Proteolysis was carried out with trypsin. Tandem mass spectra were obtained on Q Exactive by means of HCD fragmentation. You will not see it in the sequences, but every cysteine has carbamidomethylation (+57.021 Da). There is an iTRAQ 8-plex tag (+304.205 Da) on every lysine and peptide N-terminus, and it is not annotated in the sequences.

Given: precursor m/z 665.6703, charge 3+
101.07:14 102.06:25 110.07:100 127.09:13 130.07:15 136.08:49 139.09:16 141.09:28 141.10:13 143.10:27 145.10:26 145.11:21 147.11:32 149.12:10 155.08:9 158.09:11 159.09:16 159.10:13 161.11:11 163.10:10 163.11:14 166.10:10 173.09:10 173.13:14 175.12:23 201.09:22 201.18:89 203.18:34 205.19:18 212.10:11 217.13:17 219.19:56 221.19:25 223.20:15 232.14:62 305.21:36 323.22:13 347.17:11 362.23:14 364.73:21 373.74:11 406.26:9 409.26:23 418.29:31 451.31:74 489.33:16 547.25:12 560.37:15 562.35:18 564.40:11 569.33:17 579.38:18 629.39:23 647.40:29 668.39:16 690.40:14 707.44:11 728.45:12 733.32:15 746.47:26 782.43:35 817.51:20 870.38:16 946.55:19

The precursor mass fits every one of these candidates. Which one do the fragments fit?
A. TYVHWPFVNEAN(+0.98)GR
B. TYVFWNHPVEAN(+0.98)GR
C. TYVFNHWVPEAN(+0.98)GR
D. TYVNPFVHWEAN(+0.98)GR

Choose D, TYVNPFVHWEAN(+0.98)GR. Looking at matched b and y ions, we get 7 for A, 7 for B, 7 for C and 10 for D.

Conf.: very high
Identified fragments: 110.07 = imm H; 232.14 = y2; 136.08 = imm Y; 782.43 = b4; 102.06 = imm E; 175.12 = y1; 569.33 = b2; 870.38 = y7; 668.39 = b3; 159.09 = imm W; 733.32 = y6; 547.25 = y5; 347.17 = y3; 158.09 = y1-17; 406.26 = b1